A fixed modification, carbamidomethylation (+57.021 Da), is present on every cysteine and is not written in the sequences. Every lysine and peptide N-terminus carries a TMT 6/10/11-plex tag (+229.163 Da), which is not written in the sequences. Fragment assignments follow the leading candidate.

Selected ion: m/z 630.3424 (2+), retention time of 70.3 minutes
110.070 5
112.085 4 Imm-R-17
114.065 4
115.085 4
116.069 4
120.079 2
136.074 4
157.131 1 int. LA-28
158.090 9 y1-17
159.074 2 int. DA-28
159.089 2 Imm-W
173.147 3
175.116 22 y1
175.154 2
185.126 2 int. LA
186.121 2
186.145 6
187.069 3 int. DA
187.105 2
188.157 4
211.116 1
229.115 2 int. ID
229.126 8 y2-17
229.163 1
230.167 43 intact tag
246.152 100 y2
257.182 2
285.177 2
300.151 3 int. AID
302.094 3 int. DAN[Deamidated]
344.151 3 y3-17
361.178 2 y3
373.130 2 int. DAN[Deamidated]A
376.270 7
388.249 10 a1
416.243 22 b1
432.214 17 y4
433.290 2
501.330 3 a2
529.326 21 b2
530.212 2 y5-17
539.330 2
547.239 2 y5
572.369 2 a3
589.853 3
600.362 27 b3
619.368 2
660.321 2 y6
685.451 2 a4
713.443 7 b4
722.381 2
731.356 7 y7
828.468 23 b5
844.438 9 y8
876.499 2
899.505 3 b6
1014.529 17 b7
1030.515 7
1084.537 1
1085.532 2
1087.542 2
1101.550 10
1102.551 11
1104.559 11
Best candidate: WLAIDAN[Deamidated]AR (confident)
Elemental formula: C54[13C]4H91N14[15N]O16 | Monoisotopic mass: 1258.6873 Da | Precursor error: -13.5 ppm | Explained intensity: 78% | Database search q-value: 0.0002 | From protein: Importin subunit beta-1 (Kpnb1, P70168) | Protein positions: 80-88 | Residues whose order the peaks leave open: none

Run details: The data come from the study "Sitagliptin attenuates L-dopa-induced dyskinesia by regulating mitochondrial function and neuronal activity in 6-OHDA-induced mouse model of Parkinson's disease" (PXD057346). Organism of origin: Mus musculus. Conditions of this sample: run type: fraction series; material: striatum; mixed conditions: vehicle + L-dopa and sitagliptin + L-dopa; fraction: fraction 01. Protease used: trypsin. Acquisition: HCD on Orbitrap Exploris 240.